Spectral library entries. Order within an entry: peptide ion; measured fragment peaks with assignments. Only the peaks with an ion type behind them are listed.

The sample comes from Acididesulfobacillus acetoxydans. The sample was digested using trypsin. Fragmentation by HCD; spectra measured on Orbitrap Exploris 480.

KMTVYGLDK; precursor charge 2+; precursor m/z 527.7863
101.108 / 5% a1
104.054 / 16% imm. M
129.103 / 100% y1-H2O
130.087 / 12% y1-NH3
136.077 / 17% imm. Y
147.114 / 20% y1
244.133 / 6% y2-H2O
414.233 / 23% y4-H2O
432.249 / 12% y4
518.784 / 12% parent-H2O++
519.276 / 8% parent-NH3++
595.308 / 20% y5
694.370 / 14% y6
795.425 / 35% y7
926.468 / 36% y8
Estimated confidence: very strong, 99%

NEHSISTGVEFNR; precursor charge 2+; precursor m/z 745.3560
110.072 / 45% imm. H
225.099 / 16% internal HS
363.141 / 25% b3-H2O
381.154 / 34% b3
436.225 / 19% y3
450.172 / 19% b4-H2O
468.185 / 29% b4
563.260 / 16% b5-H2O
565.269 / 16% y4
581.267 / 14% b5
601.267 / 9% b11++
614.811 / 37% y11-H2O++
623.816 / 74% y11++
688.336 / 7% y12++
721.360 / 22% y6
736.362 / 26% parent-H2O++
736.849 / 38% parent-NH3++
822.409 / 27% y7
909.446 / 100% y8
1022.527 / 49% y9
1091.541 / 12% y10-H2O
1109.566 / 100% y10
1246.622 / 12% y11
Estimated confidence: very strong, 99%

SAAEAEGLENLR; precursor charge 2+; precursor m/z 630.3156
102.056 / 4% imm. E
131.082 / 27% a2
143.083 / 3% internal AA
159.077 / 52% b2
173.093 / 12% internal AE-CO
175.120 / 16% y1
183.078 / 3% internal AE-H2O
201.088 / 37% internal AE
202.121 / 3% a3
212.106 / 6% b3-H2O
228.136 / 5% internal NL
230.115 / 36% b3
272.126 / 17% internal AAE
288.207 / 3% y2
331.165 / 7% a4
341.146 / 11% b4-H2O
359.159 / 14% b4
402.250 / 10% y3
412.189 / 6% b5-H2O
430.194 / 9% b5
531.293 / 24% y4
621.319 / 4% parent-H2O++
644.379 / 12% y5
701.397 / 90% y6
812.437 / 6% y7-H2O
830.442 / 73% y7
901.479 / 100% y8
1030.522 / 40% y9
1101.560 / 28% y10
Estimated confidence: very strong, 99%